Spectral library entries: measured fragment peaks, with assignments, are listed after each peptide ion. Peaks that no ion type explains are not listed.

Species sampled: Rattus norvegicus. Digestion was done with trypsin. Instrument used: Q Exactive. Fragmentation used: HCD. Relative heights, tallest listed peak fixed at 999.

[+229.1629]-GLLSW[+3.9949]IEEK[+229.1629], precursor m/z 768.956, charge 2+
1. (230.170, 999) <tag ion>
2. (287.192, 312) <b1>
3. (372.281, 96) <a2>
4. (376.276, 497) <y1>
5. (400.275, 530) <b2>
6. (505.319, 174) <y2>
7. (513.360, 423) <b3>
8. (572.398, 52) <a4>
9. (600.393, 201) <b4>
10. (634.359, 274) <y3>
11. (747.445, 205) <y4>
12. (790.464, 419) <b5>
13. (903.551, 57) <b6>
14. (920.493, 177) <y5-NH3>
15. (937.517, 145) <y5>
16. (1024.548, 238) <y6>
17. (1032.593, 182) <b7>
18. (1161.637, 84) <b8>
19. (1250.721, 53) <y8>
Match confidence: 0.90

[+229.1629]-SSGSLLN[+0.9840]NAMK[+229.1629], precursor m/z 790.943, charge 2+
1. (230.170, 999) <tag ion>
2. (289.207, 90) <a1>
3. (317.202, 228) <b1>
4. (376.275, 364) <y1>
5. (404.234, 99) <b2>
6. (507.318, 125) <y2>
7. (520.292, 112) <a4>
8. (548.288, 235) <b4>
9. (578.351, 145) <y3>
10. (633.377, 157) <a5>
11. (661.372, 353) <b5>
12. (692.396, 619) <y4>
13. (774.456, 220) <b6>
14. (781.933, 85) <p-H2O²⁺>
15. (782.433, 137) <p-NH3²⁺>
16. (807.423, 376) <y5>
17. (889.483, 457) <b7>
18. (920.510, 115) <y6>
19. (1003.529, 118) <b8>
20. (1074.560, 91) <b9>
21. (1205.610, 81) <b10>
22. (1264.681, 101) <y10>
Match confidence: 0.99

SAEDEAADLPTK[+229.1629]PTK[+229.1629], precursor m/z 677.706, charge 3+
1. (102.055, 100) <E immonium>
2. (159.076, 244) <b2>
3. (201.087, 64) <internal AE>
4. (227.066, 79) <internal ED-H2O>
5. (230.170, 412) <tag ion>
6. (245.077, 145) <internal ED>
7. (258.109, 51) <internal AAD>
8. (288.119, 53) <b3>
9. (316.114, 116) <internal AED>
10. (376.276, 140) <y1>
11. (385.135, 55) <b4-H2O>
12. (403.147, 49) <b4>
13. (466.322, 72) <y4²⁺>
14. (514.179, 45) <b5-H2O>
15. (556.367, 110) <y3-H2O>
16. (565.371, 999) <y6²⁺>
17. (574.376, 412) <y3>
18. (621.913, 423) <y7²⁺>
19. (679.426, 210) <y8²⁺>
20. (714.945, 166) <y9²⁺>
21. (750.462, 162) <y10²⁺>
22. (814.984, 43) <y11²⁺>
23. (872.500, 45) <y12²⁺>
24. (1129.734, 94) <y6>
Match confidence: 0.99

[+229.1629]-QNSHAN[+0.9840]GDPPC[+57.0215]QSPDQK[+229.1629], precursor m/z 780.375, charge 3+
1. (110.072, 396) <H immonium>
2. (230.096, 130) <internal PC[+57.0215]-CO>
3. (230.170, 443) <tag ion>
4. (258.091, 182) <internal PC[+57.0215]>
5. (289.096, 126) <internal C[+57.0215]Q>
6. (348.685, 371) <b4²⁺>
7. (355.144, 169) <internal PPC[+57.0215]>
8. (358.229, 177) <b1>
9. (358.711, 143) <y4²⁺>
10. (376.276, 379) <y1>
11. (384.204, 193) <b5²⁺>
12. (386.149, 162) <internal PC[+57.0215]Q>
13. (441.717, 221) <b6²⁺>
14. (472.271, 194) <b2>
15. (483.202, 185) <internal PPC[+57.0215]Q>
16. (487.307, 128) <y2-NH3>
17. (504.334, 754) <y2>
18. (518.736, 292) <b8-H2O²⁺>
19. (527.741, 974) <b8²⁺>
20. (559.303, 390) <b3>
21. (570.235, 164) <internal PPC[+57.0215]QS>
22. (576.270, 132) <b9²⁺>
23. (576.768, 178) <b9²⁺ M+1>
24. (619.361, 182) <y3>
25. (643.324, 669) <y9²⁺>
26. (643.825, 992) <y9²⁺ M+1>
27. (668.367, 167) <a4>
28. (696.362, 382) <b4>
29. (716.414, 999) <y4>
30. (767.401, 205) <b5>
31. (803.446, 541) <y5>
32. (882.427, 220) <b6>
33. (914.481, 126) <y6-NH3>
34. (931.504, 154) <y6>
35. (1054.474, 936) <b8>
36. (1188.590, 218) <y8>
Match confidence: 0.99

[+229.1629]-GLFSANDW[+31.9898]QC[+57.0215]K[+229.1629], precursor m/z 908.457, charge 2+
1. (230.170, 999) <tag ion>
2. (259.197, 56) <a1>
3. (287.191, 340) <b1>
4. (372.281, 240) <a2>
5. (376.275, 240) <y1>
6. (400.275, 309) <b2>
7. (519.348, 85) <a3>
8. (536.306, 141) <y2>
9. (547.344, 258) <b3>
10. (634.375, 206) <b4>
11. (664.362, 62) <y3>
12. (705.411, 57) <b5>
13. (865.408, 185) <y4-NH3>
14. (882.432, 214) <y4>
15. (899.943, 102) <p-NH3²⁺>
16. (934.484, 203) <b7>
17. (1111.500, 98) <y6>
18. (1152.544, 57) <b8>
19. (1182.532, 87) <y7>
20. (1269.571, 117) <y8>
21. (1416.636, 100) <y9>
Match confidence: 0.90